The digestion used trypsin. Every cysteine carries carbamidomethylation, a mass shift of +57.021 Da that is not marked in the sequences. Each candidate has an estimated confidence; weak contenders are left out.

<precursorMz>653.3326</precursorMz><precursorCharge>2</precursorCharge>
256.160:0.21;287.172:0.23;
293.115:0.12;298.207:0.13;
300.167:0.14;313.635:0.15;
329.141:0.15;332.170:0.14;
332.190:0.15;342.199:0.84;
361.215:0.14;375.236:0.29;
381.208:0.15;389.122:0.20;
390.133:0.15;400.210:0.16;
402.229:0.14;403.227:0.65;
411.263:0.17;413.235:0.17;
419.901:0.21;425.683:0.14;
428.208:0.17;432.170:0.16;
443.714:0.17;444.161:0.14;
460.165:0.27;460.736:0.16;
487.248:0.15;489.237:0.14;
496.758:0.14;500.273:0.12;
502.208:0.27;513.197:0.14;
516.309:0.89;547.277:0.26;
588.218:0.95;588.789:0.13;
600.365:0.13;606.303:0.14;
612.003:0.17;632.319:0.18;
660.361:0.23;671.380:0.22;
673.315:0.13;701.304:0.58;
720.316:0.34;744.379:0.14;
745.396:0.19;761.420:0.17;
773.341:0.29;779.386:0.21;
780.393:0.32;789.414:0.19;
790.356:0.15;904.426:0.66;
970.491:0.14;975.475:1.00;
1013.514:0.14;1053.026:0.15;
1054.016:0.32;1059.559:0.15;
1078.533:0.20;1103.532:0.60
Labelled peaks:
m/z 402.229: y4
m/z 790.356: y8
m/z 256.160: b3 +LAA
m/z 403.227: b4 +F
m/z 516.309: b5 +L
m/z 660.361: b7 +GS
m/z 789.414: b8 +E
m/z 904.426: b9 +D
m/z 975.475: b10 +A
m/z 1103.532: b11 +Q
m/z 375.236: a4
m/z 332.190: int AFL
m/z 389.122: int GSED
m/z 428.208: int DAQL
Candidate: LAAFLGSEDAQLA, probability 99%
Modified residues: none | Precursor mass error: -8.1 ppm | Backbone bonds with an ion: 8 of 12 | Measured neutral mass: 1304.651 Da | Cleavage: one end was not made by the enzyme | Stretches of unproven order: L1-A3, G6-S7, L12-A13